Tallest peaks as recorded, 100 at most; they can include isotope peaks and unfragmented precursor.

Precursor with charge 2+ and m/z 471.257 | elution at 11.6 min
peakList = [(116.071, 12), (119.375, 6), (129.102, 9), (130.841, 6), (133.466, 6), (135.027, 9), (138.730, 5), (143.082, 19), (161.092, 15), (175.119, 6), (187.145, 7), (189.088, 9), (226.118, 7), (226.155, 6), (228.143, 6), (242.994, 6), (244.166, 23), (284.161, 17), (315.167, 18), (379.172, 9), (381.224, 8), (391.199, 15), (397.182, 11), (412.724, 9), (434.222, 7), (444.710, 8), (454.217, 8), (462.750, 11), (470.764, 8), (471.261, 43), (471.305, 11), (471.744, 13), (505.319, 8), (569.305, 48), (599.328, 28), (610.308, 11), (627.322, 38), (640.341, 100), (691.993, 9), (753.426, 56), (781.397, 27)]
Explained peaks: 244.166 is y2 +PK, 381.224 is y3 +H, 569.305 is y5 +TS, 640.341 is y6 +A, 753.426 is y7 +I, 189.088 is b2 +ST, 129.102 is y1-H2O, 226.155 is y2-H2O, 226.118 is y4-NH3++, 284.161 is b3-H2O, 161.092 is a2, 397.182 is internal ATSH
Rank 1: STIATSHPK, very high, 99%
Modified residues: none | Monoisotopic mass: 940.4978 Da | Share of listed intensity explained: 46% | Bonds covered: 5 of 8 | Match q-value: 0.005 | Organism: Homo sapiens | Order taken from the database: S1-T2, T5-S6, P8-K9

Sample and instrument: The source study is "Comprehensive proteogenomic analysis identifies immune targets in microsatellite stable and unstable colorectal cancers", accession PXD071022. Sample organism: Homo sapiens. The sample: material: primary tumor tissue (colon); clinical group: colorectal adenocarcinoma; extract: HLA class I peptides (W6/32 immunoprecipitation). Sample preparation did not include digestion with a protease. Acquisition was done on Orbitrap Ascend.